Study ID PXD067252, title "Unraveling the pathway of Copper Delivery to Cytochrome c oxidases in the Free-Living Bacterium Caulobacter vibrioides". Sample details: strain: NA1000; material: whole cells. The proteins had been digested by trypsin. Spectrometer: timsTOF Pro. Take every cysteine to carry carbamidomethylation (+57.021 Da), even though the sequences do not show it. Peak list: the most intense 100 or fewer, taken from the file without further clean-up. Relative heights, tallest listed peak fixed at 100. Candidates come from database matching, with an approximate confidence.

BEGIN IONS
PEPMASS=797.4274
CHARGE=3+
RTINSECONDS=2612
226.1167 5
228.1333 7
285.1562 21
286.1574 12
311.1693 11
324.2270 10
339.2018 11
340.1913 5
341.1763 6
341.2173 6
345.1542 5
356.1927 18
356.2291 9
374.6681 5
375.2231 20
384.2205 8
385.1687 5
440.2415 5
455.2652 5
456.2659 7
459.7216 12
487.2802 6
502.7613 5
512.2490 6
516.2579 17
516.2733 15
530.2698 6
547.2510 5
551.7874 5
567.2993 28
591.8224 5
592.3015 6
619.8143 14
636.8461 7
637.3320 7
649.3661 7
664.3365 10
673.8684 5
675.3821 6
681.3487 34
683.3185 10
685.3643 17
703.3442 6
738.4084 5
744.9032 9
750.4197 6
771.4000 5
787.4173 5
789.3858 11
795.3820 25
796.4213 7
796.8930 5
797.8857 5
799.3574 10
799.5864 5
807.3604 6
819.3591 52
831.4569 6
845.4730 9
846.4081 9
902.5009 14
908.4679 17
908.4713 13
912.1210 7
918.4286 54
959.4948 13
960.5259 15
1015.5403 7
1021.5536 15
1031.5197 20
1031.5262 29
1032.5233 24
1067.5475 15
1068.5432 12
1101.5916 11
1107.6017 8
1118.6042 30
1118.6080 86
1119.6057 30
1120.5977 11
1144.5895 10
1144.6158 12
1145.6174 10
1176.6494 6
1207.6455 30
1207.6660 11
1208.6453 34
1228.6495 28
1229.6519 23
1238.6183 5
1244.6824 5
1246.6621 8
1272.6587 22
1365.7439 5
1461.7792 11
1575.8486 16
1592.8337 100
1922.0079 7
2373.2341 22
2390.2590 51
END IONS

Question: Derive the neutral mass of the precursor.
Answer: 2389.260 Da, obtained as 3 × (m/z − 1.00728).

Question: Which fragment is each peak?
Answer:
567.2993  y5
681.3487  y6
341.1763  y6++
795.3820  y7
908.4713  y8
1021.5536  y9
1118.6080  y10
1246.6621  y11
374.6681  b6++
819.3591  b7
918.4286  b8
459.7216  b8++
1031.5197  b9
516.2579  b9++
1144.5895  b10
1272.6587  b11
685.3643  b12++
502.7613  y9-NH3++
1101.5916  y10-NH3
1228.6495  y11-H2O
2390.2590  parent
324.2270  internal PLL
339.2018  internal LQP
341.2173  internal LLN
649.3661  internal PLLNNP
1032.5233  b9 isotope
1119.6057  y10 isotope
1229.6519  y11-H2O isotope

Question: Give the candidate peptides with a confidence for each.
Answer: DRFEEAAVLLQPLLNNPHASR
Conf.: confident, 99%
Alternative assignments: -

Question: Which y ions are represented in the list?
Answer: y5, y6, y7, y8, y9, y10 and y11.